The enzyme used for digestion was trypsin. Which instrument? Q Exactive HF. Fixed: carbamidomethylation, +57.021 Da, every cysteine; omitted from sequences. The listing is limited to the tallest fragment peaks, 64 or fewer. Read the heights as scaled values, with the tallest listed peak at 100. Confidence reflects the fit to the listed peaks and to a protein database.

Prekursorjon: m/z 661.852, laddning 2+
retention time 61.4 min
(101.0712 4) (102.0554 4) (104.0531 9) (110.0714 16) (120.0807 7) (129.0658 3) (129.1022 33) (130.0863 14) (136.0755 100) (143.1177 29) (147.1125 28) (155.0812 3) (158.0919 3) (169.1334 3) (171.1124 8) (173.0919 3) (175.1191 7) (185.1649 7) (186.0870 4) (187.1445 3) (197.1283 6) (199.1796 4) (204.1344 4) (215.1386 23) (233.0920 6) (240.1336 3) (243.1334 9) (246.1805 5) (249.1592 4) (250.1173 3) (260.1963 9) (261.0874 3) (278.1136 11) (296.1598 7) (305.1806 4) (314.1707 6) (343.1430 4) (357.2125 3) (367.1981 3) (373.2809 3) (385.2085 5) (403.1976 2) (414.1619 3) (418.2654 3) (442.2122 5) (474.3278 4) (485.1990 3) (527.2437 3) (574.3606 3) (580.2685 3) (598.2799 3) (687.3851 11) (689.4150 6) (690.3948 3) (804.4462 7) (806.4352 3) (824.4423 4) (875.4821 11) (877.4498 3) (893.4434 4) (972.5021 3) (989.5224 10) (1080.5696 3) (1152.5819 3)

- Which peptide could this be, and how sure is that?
  GLYNADNTTIIK (99%)

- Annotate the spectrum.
  Imm-Y 136.0755 | y1-H2O 129.1022 | a2 143.1177 | y1 147.1125 | internal TI 215.1386 | y1-NH3 130.0863 | y8 875.4821 | internal YN 278.1136 | y9 989.5224 | y2 260.1963 | b2 171.1124 | y7 804.4462 | internal TI-H2O 197.1283 | y6 689.4150 | internal NA 186.0870 | y4 474.3278 | internal NA-CO 158.0919 | y3 373.2809 | y9-NH3 972.5021 | y10 1152.5819 | internal TI-CO 187.1445 | internal YN-CO 250.1173

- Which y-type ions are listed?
  y1, y2, y3, y4, y6, y7, y8, y9 and y10.